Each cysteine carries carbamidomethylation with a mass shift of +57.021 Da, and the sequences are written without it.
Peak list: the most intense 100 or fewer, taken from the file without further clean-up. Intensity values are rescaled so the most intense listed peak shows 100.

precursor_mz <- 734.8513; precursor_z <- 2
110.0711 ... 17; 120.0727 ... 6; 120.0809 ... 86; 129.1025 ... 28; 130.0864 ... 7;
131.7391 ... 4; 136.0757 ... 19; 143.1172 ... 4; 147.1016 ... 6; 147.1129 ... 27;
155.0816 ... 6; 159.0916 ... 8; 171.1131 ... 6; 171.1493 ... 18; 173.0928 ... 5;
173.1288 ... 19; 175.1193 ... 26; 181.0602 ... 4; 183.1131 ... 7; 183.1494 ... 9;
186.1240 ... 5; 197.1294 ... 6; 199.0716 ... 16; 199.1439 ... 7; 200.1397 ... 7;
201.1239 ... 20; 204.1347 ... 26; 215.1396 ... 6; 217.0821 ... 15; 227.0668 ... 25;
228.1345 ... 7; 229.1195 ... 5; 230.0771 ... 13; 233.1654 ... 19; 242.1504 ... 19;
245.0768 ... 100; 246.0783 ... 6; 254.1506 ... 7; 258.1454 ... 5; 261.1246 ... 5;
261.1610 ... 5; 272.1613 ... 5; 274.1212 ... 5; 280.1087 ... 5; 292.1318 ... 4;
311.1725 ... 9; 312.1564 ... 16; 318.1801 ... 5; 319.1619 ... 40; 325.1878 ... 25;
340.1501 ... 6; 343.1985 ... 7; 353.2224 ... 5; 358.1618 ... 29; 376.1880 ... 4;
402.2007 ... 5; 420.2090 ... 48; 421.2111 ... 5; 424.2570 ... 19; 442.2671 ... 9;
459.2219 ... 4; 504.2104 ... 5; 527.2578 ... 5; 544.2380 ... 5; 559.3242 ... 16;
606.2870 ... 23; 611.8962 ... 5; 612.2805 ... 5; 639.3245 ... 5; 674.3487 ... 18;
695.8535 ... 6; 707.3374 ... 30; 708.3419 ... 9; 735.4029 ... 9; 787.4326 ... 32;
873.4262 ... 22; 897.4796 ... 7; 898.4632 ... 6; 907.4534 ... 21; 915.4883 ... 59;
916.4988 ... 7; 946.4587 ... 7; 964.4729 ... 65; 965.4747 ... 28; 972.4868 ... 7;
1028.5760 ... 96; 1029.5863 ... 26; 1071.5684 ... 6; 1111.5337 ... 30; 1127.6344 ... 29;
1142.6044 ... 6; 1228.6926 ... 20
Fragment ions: 147.1129 = y1; 204.1347 = y2; 319.1619 = y3; 420.2090 = y4; 606.2870 = y5; 707.3374 = y6; 907.4534 = y8; 964.4729 = y9; 1111.5337 = y10; 245.0768 = b2; 358.1618 = b3; 129.1025 = y1-H2O; 130.0864 = y1-NH3; 186.1240 = y2-H2O; 402.2007 = y4-H2O; 946.4587 = y9-H2O; 227.0668 = b2-H2O; 340.1501 = b3-H2O; 544.2380 = b5-H2O; 217.0821 = a2; 173.1288 = int(SI-CO); 183.1131 = int(SI-H2O); 197.1294 = int(IT-H2O); 201.1239 = int(SI); 215.1396 = int(IT); 229.1195 = int(DL); 233.1654 = int(LF-CO); 258.1454 = int(GSI); 261.1610 = int(LF); 274.1212 = int(FGS-H2O); 292.1318 = int(FGS); 318.1801 = int(LFG); 376.1880 = int(DLF); 504.2104 = int(TWTN[+0.9840]); 120.0809 = imm. F; 159.0916 = imm. W; 246.0783 = b2 M+1; 421.2111 = y4 M+1; 708.3419 = y6 M+1; 965.4747 = y9 M+1
Candidate: EDLFGSITWTN[+0.9840]GK
Match probability: 99%
Could also be: none
Mods: deamidation on N11
Theoretical neutral mass: 1467.6882 Da
Precursor error: -0.1 ppm
Intensity explained: 53%
Bond coverage: 10 of 12
Neutral mass: 1467.688 Da
Stretches of unproven order: E1-D2, S6-I7

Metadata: Biological source: Solanum lycopersicum. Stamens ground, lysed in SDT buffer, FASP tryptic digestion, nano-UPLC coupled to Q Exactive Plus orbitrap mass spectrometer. Recorded for this sample: strain: Micro-Tom; material: stamens from 10 mm floral buds. Protease: trypsin.